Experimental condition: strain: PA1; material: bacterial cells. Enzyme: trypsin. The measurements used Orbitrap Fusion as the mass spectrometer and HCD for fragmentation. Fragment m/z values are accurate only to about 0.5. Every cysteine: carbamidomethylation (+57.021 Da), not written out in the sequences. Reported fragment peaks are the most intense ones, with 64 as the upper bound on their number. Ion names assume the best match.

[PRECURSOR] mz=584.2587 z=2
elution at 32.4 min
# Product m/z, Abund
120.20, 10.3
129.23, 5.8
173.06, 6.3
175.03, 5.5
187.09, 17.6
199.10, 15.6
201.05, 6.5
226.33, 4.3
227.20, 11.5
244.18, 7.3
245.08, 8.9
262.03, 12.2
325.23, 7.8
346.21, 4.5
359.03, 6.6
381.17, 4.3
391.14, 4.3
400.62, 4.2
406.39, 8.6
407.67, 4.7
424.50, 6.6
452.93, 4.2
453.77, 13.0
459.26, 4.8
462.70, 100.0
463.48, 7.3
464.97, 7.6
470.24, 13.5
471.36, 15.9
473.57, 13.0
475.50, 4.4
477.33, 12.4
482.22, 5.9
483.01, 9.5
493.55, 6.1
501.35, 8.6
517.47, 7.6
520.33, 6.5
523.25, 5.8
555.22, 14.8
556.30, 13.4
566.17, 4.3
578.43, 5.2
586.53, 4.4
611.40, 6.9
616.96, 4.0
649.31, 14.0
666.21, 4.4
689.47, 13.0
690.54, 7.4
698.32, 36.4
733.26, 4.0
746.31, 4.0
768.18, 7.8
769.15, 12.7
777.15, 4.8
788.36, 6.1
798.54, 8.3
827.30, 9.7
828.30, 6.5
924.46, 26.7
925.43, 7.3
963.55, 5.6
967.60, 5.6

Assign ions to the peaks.
y(1) 175.03, y(3) 482.22, y(4) 611.40, y(5) 698.32, y(6) 827.30, y(7) 924.46, y(7)++ 462.70, b(3) 244.18, b(5) 470.24, y(7)-H2O++ 453.77, F immonium 120.20, y(7) 13C 925.43

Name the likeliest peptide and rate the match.
* SGVPESECFR, probability 0.99

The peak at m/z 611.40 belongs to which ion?
The ion observed at m/z 611.40 is y(4). It represents the last 4 residues (ECFR), charge 1+.

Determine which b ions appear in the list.
b3 and b5.

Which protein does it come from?
ATPase (KEC54_00655, A0AAX3WJN0), residues 85 to 94.

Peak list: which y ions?
y1, y3, y4, y5, y6 and y7.